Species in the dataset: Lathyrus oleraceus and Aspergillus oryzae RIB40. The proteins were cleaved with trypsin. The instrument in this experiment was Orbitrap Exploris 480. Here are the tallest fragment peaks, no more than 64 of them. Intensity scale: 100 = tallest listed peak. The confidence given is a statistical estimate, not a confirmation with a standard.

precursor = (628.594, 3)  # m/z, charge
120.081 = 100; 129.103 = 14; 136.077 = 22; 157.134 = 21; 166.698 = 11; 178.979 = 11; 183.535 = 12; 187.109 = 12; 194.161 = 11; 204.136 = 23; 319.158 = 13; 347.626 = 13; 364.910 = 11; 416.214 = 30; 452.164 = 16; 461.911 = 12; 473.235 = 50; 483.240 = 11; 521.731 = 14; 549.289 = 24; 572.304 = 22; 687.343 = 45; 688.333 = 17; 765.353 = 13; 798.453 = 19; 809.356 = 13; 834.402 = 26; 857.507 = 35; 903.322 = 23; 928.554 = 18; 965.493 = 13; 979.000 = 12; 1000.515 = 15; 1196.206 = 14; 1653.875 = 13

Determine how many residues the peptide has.
It contains 16 residues.

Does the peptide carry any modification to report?
Yes, as follows: oxidation on M3, carbamidomethylation on C6 and deamidation on N14.

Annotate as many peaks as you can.
204.136 -> y2 +GK, 319.158 -> y3 +N[Deamidated], 416.214 -> y4 +P, 473.235 -> y5 +G, 572.304 -> y6 +V, 687.343 -> y7 +D, 834.402 -> y8 +F, 903.322 -> b7, 452.164 -> b7(2+), 129.103 -> y1-H2O, 187.109 -> y2-NH3, 120.081 -> imm. F

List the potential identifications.
NEM[Oxidation]HTC[Carbamidomethyl]NFFDVGPN[Deamidated]GK
Posterior probability: 0.95

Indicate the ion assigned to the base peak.
m/z 120.081 is identified as imm. F, representing the immonium ion of phenylalanine.

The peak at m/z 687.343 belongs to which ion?
The peak at m/z 687.343 is assigned to y7, which represents the last 7 residues (DVGPNGK), charge 1+.

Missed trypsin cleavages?
The peptide contains none.